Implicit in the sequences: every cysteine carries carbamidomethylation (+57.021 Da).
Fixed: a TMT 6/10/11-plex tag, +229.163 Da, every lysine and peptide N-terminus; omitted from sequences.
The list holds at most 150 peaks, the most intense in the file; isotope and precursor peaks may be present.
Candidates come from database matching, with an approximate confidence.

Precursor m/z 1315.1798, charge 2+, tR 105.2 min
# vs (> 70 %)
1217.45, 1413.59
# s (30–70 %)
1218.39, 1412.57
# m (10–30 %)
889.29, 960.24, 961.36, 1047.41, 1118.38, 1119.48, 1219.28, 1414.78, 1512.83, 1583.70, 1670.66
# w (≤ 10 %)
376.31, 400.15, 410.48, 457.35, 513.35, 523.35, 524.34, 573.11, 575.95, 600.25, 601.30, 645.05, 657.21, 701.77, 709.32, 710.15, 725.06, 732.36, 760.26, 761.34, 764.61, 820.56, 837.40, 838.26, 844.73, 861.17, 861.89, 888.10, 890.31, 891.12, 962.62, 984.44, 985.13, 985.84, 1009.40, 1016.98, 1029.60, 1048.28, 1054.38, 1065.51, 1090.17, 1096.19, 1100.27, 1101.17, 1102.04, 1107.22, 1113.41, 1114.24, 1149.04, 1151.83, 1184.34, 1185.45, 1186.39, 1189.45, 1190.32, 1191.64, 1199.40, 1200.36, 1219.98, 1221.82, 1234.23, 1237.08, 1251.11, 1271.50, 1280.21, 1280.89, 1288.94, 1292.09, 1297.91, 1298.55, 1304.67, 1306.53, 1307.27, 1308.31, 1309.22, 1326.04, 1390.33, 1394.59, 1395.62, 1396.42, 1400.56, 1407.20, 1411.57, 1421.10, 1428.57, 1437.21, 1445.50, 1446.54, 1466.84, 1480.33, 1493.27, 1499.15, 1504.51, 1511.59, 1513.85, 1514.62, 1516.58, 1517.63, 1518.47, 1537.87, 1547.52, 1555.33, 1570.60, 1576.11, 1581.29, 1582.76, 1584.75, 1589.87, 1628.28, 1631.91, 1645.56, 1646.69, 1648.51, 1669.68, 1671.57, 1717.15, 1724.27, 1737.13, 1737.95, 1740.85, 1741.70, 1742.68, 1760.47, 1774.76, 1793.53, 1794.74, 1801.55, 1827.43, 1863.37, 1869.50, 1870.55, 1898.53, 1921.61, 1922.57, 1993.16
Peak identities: y2+ +FK (523.35), y3+ +W (709.32), y5+ +FQ (984.44), y7+ +AE (1184.34), y9+ +PM (1412.57), y10+ +V (1511.59), y11+ +A (1582.76), y12+ +S (1669.68), y13+ +A (1740.85), b2+ +GI (400.15), b5+ +LSC (760.26), b6+ +E (889.29), b7+ +A (960.24), b8+ +S (1047.41), b9+ +A (1118.38), b10+ +V (1217.45), b12+ +PM (1445.50), b13+ +A (1516.58), b14+ +E (1645.56), y9-NH3+ (1395.62), b10-H2O+ (1199.40), y2+ isotope (524.34), y3+ isotope (710.15), b6+ isotope (890.31), b8+ isotope (1048.28), b10-H2O+ isotope (1200.36), b10+ isotope (1218.39), b14+ isotope (1646.69)
Putative peptide: GILSCEASAVPMAEFQWFK 99%
Species: Mus musculus; Neutral mass: 2628.345 Da

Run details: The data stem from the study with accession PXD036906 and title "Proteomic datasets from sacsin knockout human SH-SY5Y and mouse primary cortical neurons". The sample is from Mus musculus. Proteins were cut into peptides with trypsin. Fragmentation: CID. Low-resolution MS/MS; allow 0.5 m/z on fragment masses.